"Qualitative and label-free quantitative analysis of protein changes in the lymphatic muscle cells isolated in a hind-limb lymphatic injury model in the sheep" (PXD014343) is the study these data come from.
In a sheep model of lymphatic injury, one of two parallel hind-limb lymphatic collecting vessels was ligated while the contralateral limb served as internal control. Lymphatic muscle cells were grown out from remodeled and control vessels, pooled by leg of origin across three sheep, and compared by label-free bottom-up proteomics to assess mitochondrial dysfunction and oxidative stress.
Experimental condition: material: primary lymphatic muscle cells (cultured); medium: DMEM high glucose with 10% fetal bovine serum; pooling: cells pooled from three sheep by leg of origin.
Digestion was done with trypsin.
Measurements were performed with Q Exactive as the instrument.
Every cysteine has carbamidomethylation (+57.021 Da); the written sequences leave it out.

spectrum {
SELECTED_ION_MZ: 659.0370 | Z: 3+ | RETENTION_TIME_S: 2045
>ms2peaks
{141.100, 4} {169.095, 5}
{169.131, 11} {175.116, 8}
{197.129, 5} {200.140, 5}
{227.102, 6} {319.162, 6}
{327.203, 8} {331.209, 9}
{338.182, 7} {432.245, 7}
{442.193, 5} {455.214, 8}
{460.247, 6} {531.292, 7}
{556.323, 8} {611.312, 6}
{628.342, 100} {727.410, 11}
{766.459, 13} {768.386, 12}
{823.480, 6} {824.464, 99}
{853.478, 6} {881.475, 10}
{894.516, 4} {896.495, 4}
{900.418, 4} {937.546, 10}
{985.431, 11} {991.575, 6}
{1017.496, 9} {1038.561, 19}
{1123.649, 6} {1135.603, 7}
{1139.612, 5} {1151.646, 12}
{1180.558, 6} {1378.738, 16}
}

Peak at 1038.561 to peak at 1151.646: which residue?
Gap of 113.085 observed, consistent with residue mass 113.084 for leucine or isoleucine (L/I).

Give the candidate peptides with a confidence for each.
AAKPTKPAASDLPVPAEGVR (99%)

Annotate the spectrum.
y1	175.116
int(PV)	197.129
int(AK)	200.140
int(KPT)	327.203
y3	331.209
int(PAASD)	442.193
y4	460.247
y5	531.292
y6-NH3	611.312
y6	628.342
y7	727.410
y8	824.464
y9	937.546
b11	1038.561
a12	1123.649
y11	1139.612
b12	1151.646
y14	1378.738

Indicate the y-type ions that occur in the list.
y1, y3, y4, y5, y6, y7, y8, y9, y11 and y14.

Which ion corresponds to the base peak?
The identity of the m/z 628.342 peak is y6: the last 6 residues (PAEGVR), charge 1+.

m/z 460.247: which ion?
It is y4 at m/z 460.247: the last 4 residues (EGVR), charge 1+.

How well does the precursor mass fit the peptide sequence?
With a calculated m/z of 659.0372, the error comes to -0.3 ppm.